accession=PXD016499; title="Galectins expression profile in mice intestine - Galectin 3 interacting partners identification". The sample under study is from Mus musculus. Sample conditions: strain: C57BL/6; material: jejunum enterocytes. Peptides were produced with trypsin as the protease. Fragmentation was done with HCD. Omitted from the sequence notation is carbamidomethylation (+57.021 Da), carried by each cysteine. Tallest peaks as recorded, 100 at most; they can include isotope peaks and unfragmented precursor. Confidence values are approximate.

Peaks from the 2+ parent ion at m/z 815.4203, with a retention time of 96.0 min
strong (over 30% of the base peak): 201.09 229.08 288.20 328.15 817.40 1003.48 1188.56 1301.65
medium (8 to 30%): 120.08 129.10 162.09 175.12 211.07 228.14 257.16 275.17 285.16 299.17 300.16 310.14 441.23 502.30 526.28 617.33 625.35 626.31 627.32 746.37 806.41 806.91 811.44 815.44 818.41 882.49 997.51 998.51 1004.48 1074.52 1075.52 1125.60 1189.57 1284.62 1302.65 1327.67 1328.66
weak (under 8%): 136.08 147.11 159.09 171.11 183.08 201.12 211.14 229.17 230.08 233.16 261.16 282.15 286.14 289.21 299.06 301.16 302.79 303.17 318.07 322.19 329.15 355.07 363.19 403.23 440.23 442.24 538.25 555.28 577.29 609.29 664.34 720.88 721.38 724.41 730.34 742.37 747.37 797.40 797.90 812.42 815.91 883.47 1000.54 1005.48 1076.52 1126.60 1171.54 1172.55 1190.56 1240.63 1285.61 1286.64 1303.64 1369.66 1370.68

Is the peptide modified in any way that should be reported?
Yes, namely acetylation on the N-terminus.

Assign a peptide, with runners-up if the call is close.
[Acetyl]-FISDKDASVVGFFR
Probability correct: 0.90

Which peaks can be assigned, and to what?
120.08 = imm. F; 162.09 = a1; 175.12 = y1; 275.17 = a2; 285.16 = b2-H2O; 303.17 = b2; 322.19 = y2; 526.28 = y4; 625.35 = y5; 664.34 = y12 2+; 720.88 = y13 2+; 721.38 = y13 2+ isotope; 724.41 = y6; 730.34 = b6-H2O; 806.41 = prec-H2O 2+; 806.91 = prec-H2O 2+ isotope; 811.44 = y7; 882.49 = y8; 997.51 = y9; 998.51 = y9 isotope; 1125.60 = y10; 1126.60 = y10 isotope; 1240.63 = y11; 1327.67 = y12

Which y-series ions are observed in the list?
y1, y2, y4, y5, y6, y7, y8, y9, y10, y11, y12 and y13.

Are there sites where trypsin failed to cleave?
1, C-terminal to K5.

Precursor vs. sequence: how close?
Referenced to the computed m/z of 815.4172, the error is +3.8 ppm.

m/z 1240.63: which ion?
Assignment for m/z 1240.63: y11, i.e. the last 11 residues (DKDASVVGFFR), charge 1+.